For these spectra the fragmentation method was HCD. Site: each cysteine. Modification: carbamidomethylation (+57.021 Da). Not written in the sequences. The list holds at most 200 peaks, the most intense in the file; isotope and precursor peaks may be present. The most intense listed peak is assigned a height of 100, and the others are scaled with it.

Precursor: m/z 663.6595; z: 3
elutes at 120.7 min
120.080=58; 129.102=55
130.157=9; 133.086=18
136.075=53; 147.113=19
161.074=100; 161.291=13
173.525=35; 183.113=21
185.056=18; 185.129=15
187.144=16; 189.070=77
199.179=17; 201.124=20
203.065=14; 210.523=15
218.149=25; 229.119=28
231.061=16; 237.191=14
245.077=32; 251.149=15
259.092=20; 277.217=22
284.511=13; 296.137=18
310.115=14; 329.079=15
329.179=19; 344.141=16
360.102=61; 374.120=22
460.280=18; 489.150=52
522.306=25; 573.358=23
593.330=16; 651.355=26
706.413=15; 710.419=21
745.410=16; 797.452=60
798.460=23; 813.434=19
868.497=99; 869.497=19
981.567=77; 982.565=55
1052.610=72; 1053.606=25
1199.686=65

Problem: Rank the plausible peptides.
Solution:
#1 GMLDDEEFALASHLIEAK, probability 0.99

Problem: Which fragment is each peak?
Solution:
ion	m/z
Imm-F	120.080
y1-H2O+	129.102
y1+	147.113
a2+	161.074
internal AL	185.129
b2+	189.070
y2-NH3+	201.124
internal DD-CO	203.065
y2+	218.149
internal LD	229.119
internal DD	231.061
internal DE	245.077
internal HL	251.149
internal EE	259.092
internal ASH	296.137
y3-H2O+	329.179
internal DDE	360.102
internal DEE	374.120
y4+	460.280
internal DDEE	489.150
y5+	573.358
y6+	710.419
y7+	797.452
y7+ isotope	798.460
y8+	868.497
y8+ isotope	869.497
y9+	981.567
y9+ isotope	982.565
y10+	1052.610
y10+ isotope	1053.606
y11+	1199.686